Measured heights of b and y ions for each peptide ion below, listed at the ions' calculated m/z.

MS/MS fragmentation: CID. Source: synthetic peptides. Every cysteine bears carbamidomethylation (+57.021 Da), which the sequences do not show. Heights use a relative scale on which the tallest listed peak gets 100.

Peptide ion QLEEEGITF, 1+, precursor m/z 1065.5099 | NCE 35
371.193 4 b(3)
437.239 2 y(4)
500.235 5 b(4)
566.282 5 y(5)
629.278 12 b(5)
686.299 18 b(6)
695.325 7 y(6)
799.383 100 b(7)
824.367 5 y(7)
900.431 53 b(8)

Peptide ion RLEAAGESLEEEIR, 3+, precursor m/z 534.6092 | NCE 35
175.119 11 y(1)
273.648 1 y(4)++
288.203 18 y(2)
338.169 5 y(5)++
364.190 7 b(7)++
394.711 15 y(6)++
399.235 8 b(3)
407.706 21 b(8)++
417.246 18 y(3)
438.227 23 y(7)++
464.248 37 b(9)++
470.272 5 b(4)
502.748 2 y(8)++
528.770 3 b(10)++
541.309 12 b(5)
546.288 53 y(4)
593.291 18 b(11)++
598.331 5 b(6)
657.812 30 b(12)++
675.331 100 y(5)
714.354 53 b(13)++
723.360 2 y(13)++
727.373 23 b(7)
788.415 12 y(6)
814.405 21 b(8)
875.447 9 y(7)
927.489 9 b(9)

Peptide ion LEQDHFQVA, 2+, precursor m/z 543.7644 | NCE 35
189.123 5 y(2)
243.134 28 b(2)
371.193 8 b(3)
422.701 10 y(7)++
449.706 44 b(7)++
464.250 13 y(4)
486.219 54 b(4)
487.222 15 y(8)++
499.241 100 b(8)++
623.278 10 b(5)
716.336 15 y(6)
770.347 5 b(6)
844.395 38 y(7)
898.405 23 b(7)

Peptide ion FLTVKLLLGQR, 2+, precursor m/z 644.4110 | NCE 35
261.160 13 b(2)
303.178 5 y(2)
350.229 1 y(6)++
351.731 1 b(6)++
360.199 36 y(3)
362.207 23 b(3)
408.273 3 b(7)++
414.277 16 y(7)++
461.276 9 b(4)
463.811 11 y(8)++
473.283 48 y(4)
493.326 4 b(9)++
514.335 69 y(9)++
557.355 5 b(10)++
570.877 19 y(10)++
586.367 61 y(5)
589.371 9 b(5)
699.451 100 y(6)
702.455 28 b(6)
815.539 23 b(7)
827.546 71 y(7)
926.615 24 y(8)
928.623 24 b(8)
985.644 4 b(9)
1027.662 33 y(9)
1113.703 8 b(10)
1140.746 5 y(10)

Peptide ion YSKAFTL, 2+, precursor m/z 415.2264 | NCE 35
132.102 24 y(1)
233.150 30 y(2)
251.103 38 b(2)
349.679 21 b(6)++
379.198 7 b(3)
380.218 6 y(3)
450.235 6 b(4)
451.255 3 y(4)
579.350 100 y(5)
597.303 31 b(5)
666.382 57 y(6)
698.351 97 b(6)

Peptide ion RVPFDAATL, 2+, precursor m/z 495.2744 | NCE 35
233.150 15 y(2)
256.177 3 b(2)
304.187 1 y(3)
375.224 4 y(4)
379.203 7 b(7)++
429.727 100 b(8)++
615.325 3 b(5)
686.362 4 b(6)
734.372 5 y(7)
757.399 29 b(7)
858.447 16 b(8)